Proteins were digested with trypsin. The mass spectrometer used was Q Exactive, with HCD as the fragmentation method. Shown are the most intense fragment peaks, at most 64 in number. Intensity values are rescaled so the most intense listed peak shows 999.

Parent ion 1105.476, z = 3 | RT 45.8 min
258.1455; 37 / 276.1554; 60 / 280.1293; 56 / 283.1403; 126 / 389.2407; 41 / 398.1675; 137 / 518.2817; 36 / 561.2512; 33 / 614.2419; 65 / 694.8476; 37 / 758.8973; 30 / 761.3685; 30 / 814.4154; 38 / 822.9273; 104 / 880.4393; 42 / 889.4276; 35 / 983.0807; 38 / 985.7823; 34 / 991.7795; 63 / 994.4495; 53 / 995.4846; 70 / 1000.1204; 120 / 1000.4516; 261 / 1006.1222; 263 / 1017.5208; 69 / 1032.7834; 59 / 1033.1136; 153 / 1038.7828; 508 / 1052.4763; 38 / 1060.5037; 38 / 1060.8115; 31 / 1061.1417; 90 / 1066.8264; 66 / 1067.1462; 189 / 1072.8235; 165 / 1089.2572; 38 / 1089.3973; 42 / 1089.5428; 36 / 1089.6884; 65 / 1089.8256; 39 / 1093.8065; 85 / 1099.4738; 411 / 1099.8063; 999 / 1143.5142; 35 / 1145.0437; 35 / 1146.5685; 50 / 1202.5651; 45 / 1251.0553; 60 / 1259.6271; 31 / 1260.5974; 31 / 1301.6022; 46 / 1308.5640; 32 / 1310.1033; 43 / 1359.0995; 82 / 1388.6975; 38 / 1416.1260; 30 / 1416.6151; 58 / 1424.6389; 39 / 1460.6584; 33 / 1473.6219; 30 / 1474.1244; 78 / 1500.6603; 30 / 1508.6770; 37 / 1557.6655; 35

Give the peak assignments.
276.1554 [y2 +EK], 389.2407 [y3 +I], 518.2817 [y4 +E], 761.3685 [y6 +NE], 889.4276 [y7 +Q], 1017.5208 [y8 +K], 1146.5685 [y9 +E], 1388.6975 [y11 +EL], 694.8476 [y11++], 758.8973 [y12++ +K], 822.9273 [y13++ +Q], 880.4393 [y14++ +D], 995.4846 [y16++ +TE], 1143.5142 [y18++ +S(ph)E], 1251.0553 [y20++ +NT], 1308.5640 [y21++ +D], 1359.0995 [y22++ +T], 1416.6151 [y23++ +D], 1473.6219 [y24++ +N], 1557.6655 [y26++ +PA], 1038.7828 [y26+++], 258.1455 [y2-H2O], 814.4154 [y13-NH3++], 1145.0437 [y19-H3PO4++], 1310.1033 [y22-H3PO4++], 1424.6389 [y24-H3PO4++], 1508.6770 [y26-H3PO4++], 280.1293 [b3-H2O], 1072.8235 [prec-H3PO4+++], 1099.4738 [prec-H2O+++], 1099.8063 [prec-NH3+++], 283.1403 [int(PAN)], 398.1675 [int(PAND)], 614.2419 [int(PANDTD)], 1474.1244 [y24++ 13C]

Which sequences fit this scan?
EAPANDTDNTS(ph)ETEDQKELEKQNEEIEK
Match confidence: highly likely, 85%
Other possibilities: EAPANDTDNT(ph)SETEDQKELEKQNEEIEK [less likely, 15%]